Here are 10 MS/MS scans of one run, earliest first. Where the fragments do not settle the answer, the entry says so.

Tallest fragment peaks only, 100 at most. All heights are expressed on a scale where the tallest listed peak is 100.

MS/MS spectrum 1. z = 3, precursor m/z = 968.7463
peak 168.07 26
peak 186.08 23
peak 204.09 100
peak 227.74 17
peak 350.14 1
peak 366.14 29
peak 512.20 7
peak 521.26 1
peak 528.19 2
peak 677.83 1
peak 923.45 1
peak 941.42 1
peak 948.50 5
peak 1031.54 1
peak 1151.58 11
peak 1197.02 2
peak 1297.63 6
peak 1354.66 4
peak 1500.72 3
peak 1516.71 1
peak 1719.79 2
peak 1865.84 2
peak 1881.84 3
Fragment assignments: nothing assigned
Matches: no confident match

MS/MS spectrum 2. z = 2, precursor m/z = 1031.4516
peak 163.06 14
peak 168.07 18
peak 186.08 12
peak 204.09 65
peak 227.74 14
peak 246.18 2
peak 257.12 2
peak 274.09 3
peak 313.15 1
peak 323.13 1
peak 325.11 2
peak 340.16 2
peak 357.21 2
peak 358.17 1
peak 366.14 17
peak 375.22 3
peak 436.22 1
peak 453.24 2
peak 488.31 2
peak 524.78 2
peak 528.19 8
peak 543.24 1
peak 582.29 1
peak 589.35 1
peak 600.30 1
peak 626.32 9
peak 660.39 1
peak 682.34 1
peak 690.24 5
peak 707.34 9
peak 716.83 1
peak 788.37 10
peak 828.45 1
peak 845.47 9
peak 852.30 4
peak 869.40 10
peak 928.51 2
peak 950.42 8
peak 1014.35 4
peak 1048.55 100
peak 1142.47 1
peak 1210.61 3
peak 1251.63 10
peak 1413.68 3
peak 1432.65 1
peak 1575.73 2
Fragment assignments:
ion	m/z
y2+ +VK	246.18
y3+ +E	375.22
y4+ +I	488.31
y5+ +T	589.35
y6+ +A	660.39
b3+ +ANA	257.12
b4+ +T	358.17
b6+ +IE	600.30
y3-H2O+	357.21
b4-H2O+	340.16
b5-H2O+	453.24
b6-H2O+	582.29
b7-NH3+	682.34
HexNAc-2H2O	168.07
HexNAc-H2O	186.08
HexNAc	204.09
HexHexNAc	366.14
Y1++	524.78
Hex2HexNAc	528.19
Y2++	626.32
Y3++	707.34
Y4++	788.37
Y0+	845.47
Y5++	869.40
Y1+	1048.55
Y2+	1251.63
Y3+	1413.68
Y4+	1575.73
Matches:
  AN(+1216.42)ATIEVK, probable
Modifications: an N-glycan of composition HexNAc2Hex5 on N2
Precursor mass error: +0.2 ppm
Bond coverage: 5 of 7

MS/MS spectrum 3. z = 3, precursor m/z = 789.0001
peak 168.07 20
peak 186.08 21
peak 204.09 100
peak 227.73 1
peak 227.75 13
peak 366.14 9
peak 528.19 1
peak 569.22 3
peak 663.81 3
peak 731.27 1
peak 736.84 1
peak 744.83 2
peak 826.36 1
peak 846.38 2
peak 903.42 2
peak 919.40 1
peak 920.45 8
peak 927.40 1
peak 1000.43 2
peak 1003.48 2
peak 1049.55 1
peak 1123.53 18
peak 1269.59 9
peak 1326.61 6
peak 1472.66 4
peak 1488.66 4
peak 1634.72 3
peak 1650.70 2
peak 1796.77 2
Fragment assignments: nothing assigned
Matches: not identified

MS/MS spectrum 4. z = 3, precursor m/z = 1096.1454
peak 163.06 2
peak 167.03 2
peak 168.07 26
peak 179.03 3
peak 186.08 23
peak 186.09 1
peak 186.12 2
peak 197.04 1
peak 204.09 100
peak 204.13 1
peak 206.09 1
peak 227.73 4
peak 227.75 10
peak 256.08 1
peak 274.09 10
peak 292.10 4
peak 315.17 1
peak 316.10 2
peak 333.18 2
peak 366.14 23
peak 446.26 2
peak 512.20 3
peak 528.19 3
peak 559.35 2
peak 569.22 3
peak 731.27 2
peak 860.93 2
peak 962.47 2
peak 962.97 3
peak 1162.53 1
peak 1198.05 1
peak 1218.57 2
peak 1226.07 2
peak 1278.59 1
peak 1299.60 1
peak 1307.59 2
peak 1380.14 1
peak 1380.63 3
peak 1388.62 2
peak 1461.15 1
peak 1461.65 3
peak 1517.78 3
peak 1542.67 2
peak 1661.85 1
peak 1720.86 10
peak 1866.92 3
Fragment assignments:
ion	m/z
y2+ +GK	204.13
y3+ +E	333.18
y4+ +I	446.26
y5+ +L	559.35
a2+	186.12
a3+	315.17
HexNAc-2H2O	168.07
HexNAc-H2O	186.08
HexNAc	204.09
HexHexNAc	366.14
HexHexNAcFuc	512.20
Hex2HexNAc	528.19
Y1++	860.93
Y2++	962.47
Y0+	1517.78
Y1+	1720.86
Y1+Fuc+	1866.92
Y2++ iso1	962.97
Matches:
  NVETNNSTVLIEGK plus an N-glycan near 1769 Da; its composition is open, probable

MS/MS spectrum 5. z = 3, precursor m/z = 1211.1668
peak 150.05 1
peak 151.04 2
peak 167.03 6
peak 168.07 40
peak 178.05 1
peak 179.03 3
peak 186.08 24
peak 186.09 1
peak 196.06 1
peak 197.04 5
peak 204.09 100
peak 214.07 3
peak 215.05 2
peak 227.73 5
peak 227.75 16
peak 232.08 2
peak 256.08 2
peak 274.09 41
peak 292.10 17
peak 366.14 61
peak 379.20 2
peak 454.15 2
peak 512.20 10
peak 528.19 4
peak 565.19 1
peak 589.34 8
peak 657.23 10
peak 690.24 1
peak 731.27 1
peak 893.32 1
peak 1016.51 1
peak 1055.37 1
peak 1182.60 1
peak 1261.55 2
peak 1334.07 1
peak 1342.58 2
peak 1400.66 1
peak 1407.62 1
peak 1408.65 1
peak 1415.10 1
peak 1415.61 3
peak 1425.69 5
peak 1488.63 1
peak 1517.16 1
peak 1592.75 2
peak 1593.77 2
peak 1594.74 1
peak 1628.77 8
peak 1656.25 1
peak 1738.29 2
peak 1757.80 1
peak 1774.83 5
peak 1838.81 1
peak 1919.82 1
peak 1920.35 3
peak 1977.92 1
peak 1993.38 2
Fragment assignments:
ion	m/z
y3+ +TMK	379.20
y5+ +PL	589.34
y10+	1182.60
b11-H2O+	1261.55
HexNAc-2H2O	168.07
HexNAc-H2O	186.08
HexNAc	204.09
NeuAc-H2O	274.09
NeuAc	292.10
HexHexNAc	366.14
HexHexNAcFuc	512.20
Hex2HexNAc	528.19
HexHexNAcNeuAc	657.23
Y0+	1425.69
Y1+	1628.77
Y1+Fuc+	1774.83
Y2+Fuc+	1977.92
Matches:
  NESLETYPLTMK, glycosylated (about 2206 Da of glycan, composition uncertain), probable

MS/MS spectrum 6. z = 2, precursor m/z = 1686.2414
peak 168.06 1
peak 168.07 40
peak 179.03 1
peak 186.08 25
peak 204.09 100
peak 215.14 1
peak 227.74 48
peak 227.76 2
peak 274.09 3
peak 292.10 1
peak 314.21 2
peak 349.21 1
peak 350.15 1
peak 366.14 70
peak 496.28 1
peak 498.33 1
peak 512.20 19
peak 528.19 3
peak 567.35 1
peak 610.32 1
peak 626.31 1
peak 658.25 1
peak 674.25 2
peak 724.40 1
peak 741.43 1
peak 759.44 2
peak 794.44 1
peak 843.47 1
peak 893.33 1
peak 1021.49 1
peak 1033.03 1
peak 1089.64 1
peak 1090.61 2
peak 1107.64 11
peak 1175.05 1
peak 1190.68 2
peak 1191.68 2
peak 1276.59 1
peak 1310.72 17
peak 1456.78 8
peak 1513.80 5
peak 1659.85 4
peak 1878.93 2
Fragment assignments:
ion	m/z
y3+ +TTK	349.21
y4+ +F	496.28
y5+ +N	610.32
y7+ +LA	794.44
b3+ +VLT	314.21
b5+ +LA	498.33
b7+ +NF	759.44
b7-H2O+	741.43
b8-NH3+	843.47
HexNAc-2H2O	168.07
HexNAc-H2O	186.08
HexNAc	204.09
NeuAc-H2O	274.09
NeuAc	292.10
HexHexNAc	366.14
HexHexNAcFuc	512.20
Hex2HexNAc	528.19
Y0+	1107.64
Y1+	1310.72
Y1+Fuc+	1456.78
Y2+	1513.80
Y2+Fuc+	1659.85
LT internal	215.14
Matches:
  VLTLAN(+2262.81)FTTK via the M+1 peak, probable
Modifications: an N-glycan of composition HexNAc5Hex5Fuc1NeuAc1 on N6
Bond coverage: 4 of 9

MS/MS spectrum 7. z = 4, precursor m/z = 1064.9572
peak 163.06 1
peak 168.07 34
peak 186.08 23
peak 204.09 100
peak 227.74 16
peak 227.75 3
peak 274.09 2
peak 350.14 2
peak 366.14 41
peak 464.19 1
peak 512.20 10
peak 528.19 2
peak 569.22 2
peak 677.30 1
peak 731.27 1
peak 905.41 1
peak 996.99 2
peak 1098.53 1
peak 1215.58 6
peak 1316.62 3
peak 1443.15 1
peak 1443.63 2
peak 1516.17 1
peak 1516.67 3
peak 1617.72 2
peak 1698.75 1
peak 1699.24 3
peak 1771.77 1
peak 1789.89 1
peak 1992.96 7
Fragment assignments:
ion	m/z
y3+ +EC(+57.02)R	464.19
y5+ +NV	677.30
y7+ +EV	905.41
y10+ +PNV	1215.58
y11+ +T	1316.62
HexNAc-2H2O	168.07
HexNAc-H2O	186.08
HexNAc	204.09
HexHexNAc	366.14
HexHexNAcFuc	512.20
Hex2HexNAc	528.19
Y1++	996.99
Y2++	1098.53
Y0+	1789.89
Y1+	1992.96
Matches:
  FLNVTPNVEVNVEC(+57.02)R carrying about 2467 Da of N-glycan of unsettled composition, probable

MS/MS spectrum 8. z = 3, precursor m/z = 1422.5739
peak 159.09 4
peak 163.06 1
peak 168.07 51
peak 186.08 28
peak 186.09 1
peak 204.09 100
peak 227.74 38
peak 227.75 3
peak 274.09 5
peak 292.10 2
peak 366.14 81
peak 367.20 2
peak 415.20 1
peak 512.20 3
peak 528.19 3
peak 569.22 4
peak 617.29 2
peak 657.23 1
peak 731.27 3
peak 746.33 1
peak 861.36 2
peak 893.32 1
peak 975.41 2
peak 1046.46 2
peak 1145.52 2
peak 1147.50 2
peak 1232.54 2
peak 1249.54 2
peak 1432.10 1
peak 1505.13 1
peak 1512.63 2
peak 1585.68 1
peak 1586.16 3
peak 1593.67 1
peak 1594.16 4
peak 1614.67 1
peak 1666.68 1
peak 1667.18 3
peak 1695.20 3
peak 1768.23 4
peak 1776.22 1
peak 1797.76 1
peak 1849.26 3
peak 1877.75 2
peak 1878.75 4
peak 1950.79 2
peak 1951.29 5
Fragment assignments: nothing assigned
Matches: unassigned

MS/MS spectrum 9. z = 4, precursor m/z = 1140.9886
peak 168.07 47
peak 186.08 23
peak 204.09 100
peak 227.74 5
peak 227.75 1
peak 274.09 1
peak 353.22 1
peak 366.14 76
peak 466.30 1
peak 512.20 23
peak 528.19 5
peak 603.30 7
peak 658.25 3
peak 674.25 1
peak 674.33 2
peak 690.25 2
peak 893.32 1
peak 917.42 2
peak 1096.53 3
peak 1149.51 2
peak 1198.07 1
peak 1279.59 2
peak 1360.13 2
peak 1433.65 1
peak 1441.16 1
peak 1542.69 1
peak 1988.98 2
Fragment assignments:
ion	m/z
y5+	603.30
y6+ +A	674.33
y8+ +NE	917.42
y10+ +TM	1149.51
b4-H2O+	353.22
b5-H2O+	466.30
HexNAc-2H2O	168.07
HexNAc-H2O	186.08
HexNAc	204.09
NeuAc-H2O	274.09
HexHexNAc	366.14
HexHexNAcFuc	512.20
Hex2HexNAc	528.19
Y1++	1096.53
Y2++	1198.07
Y4++	1360.13
Y5++	1441.16
Y0+	1988.98
Matches:
  AVISLLNETMNEAPEETK with an N-glycan of about 2571 Da, composition not settled, taking the precursor as the M+1 isotope peak, probable

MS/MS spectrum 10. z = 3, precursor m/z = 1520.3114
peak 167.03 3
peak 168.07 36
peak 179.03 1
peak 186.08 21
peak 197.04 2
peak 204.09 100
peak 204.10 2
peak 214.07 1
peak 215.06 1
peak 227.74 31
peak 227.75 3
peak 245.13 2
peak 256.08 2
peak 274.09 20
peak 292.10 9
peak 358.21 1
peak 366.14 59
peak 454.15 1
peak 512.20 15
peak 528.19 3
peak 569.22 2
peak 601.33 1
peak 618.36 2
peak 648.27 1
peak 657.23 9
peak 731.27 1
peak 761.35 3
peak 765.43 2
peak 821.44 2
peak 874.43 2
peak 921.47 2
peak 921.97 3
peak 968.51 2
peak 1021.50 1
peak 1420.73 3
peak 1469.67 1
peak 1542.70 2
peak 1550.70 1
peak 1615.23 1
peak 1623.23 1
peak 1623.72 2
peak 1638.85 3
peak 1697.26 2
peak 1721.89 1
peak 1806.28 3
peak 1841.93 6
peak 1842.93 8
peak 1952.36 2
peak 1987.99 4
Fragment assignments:
ion	m/z
y5+	618.36
y6+ +F	765.43
b6+	648.27
b7+ +L	761.35
b8+ +I	874.43
b9+ +F	1021.50
y5-NH3+	601.33
HexNAc-2H2O	168.07
HexNAc-H2O	186.08
HexNAc	204.09
NeuAc-H2O	274.09
NeuAc	292.10
HexHexNAc	366.14
HexHexNAcFuc	512.20
Hex2HexNAc	528.19
HexHexNAcNeuAc	657.23
Y1++	921.47
Y0+	1638.85
Y1+	1841.93
Y1+Fuc+	1987.99
FP internal	245.13
IFP internal	358.21
Y1++ iso1	921.97
Y1+ iso1	1842.93
Matches:
  MTQESALIFPFLN(+2919.04)K via the M+1 peak, probable
Modifications: an N-glycan of composition HexNAc6Hex6Fuc1NeuAc2 on N13
Bond coverage: 4 of 13

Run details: Proteins were proteolysed with trypsin. These are HCD spectra.